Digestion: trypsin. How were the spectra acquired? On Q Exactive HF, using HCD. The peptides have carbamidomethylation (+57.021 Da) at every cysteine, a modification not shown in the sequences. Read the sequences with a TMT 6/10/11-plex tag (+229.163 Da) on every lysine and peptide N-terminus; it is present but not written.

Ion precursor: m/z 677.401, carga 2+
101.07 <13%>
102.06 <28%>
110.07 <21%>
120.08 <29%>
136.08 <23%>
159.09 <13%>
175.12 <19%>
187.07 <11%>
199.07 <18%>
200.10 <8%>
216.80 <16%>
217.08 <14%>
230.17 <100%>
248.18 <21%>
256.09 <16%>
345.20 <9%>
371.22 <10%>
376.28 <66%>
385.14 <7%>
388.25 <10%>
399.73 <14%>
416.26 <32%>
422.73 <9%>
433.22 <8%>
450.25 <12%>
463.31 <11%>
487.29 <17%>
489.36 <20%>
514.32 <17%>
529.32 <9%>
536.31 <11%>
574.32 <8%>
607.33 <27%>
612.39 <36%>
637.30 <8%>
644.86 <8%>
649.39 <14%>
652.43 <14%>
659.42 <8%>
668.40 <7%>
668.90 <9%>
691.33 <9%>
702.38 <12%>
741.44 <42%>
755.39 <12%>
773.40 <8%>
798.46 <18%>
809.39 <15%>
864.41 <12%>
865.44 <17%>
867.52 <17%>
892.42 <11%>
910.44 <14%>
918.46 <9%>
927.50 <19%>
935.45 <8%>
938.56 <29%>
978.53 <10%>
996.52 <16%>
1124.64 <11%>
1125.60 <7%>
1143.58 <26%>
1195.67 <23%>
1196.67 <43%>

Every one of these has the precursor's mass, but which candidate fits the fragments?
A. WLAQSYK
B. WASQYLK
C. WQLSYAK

WASQYLK, candidate B. b and y ions matched: 3 for A, 10 for B and 3 for C.

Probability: 99%
Interpreted peaks:
| m/z | ion |
|---|---|
| 376.28 | y1 |
| 489.36 | y2 |
| 652.43 | y3 |
| 867.52 | y5 |
| 938.56 | y6 |
| 487.29 | b2 |
| 574.32 | b3 |
| 702.38 | b4 |
| 865.44 | b5 |
| 978.53 | b6 |
| 388.25 | a1 |
| 668.40 | prec-H2O++ |
| 668.90 | prec-NH3++ |
| 101.07 | immonium Q |
| 136.08 | immonium Y |
| 159.09 | immonium W |
| 230.17 | tag ion |